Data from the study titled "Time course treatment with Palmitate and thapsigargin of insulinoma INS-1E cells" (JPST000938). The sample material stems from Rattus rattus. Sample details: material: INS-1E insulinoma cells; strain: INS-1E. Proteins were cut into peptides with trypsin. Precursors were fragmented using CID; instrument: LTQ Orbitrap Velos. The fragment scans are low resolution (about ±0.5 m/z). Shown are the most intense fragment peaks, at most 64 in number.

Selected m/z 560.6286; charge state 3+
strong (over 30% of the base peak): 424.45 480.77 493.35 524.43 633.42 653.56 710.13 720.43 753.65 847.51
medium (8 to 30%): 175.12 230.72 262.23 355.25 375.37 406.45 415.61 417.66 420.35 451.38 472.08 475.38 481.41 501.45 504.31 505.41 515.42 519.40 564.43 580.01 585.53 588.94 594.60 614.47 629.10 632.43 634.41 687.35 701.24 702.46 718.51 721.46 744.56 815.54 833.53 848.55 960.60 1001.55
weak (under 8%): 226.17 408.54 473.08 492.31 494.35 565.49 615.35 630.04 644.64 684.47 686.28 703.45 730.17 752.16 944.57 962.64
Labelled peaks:
  175.12 y1 +R
  262.23 y2 +S
  375.37 y3 +L
  504.31 y4 +E
  633.42 y5 +E
  720.43 y6 +S
  833.53 y7 +L
  962.64 y8 +E
  594.60 y10^2+ +PQ
  406.45 b1 +(+304.21)-T
  493.35 b2 +S
  718.51 b4 +PQ
  847.51 b5 +E
  424.45 b5^2+
  960.60 b6 +L
  480.77 b6^2+
  524.43 b7^2+ +S
  588.94 b8^2+ +E
  653.56 b9^2+ +E
  710.13 b10^2+ +L
  753.65 b11^2+ +S
  815.54 y7-18
  944.57 y8-18
  585.53 y10-18^2+
  475.38 b2-18
  472.08 b6-18^2+
  515.42 b7-18^2+
  580.01 b8-18^2+
  644.64 b9-18^2+
  744.56 b11-18^2+
  494.35 b2 isotope
  505.41 y4 isotope
  634.41 y5 isotope
  721.46 y6 isotope
  848.55 b5 isotope
Leading candidate: (+304.21)-TSPQELSEELSR
Estimated probability: 99%
Molecular formula: C63[13C]7H118N19[15N]O27 | Mass error: -2.4 ppm | Intensity explained: 74% | Bond coverage: 10 of 11 | From protein: HECT-type E3 ubiquitin transferase (Nedd4l, A0A0G2JUY1) | Protein positions: 568-579 | Observed mass: 1678.864 Da | Order taken from the database: P3-Q4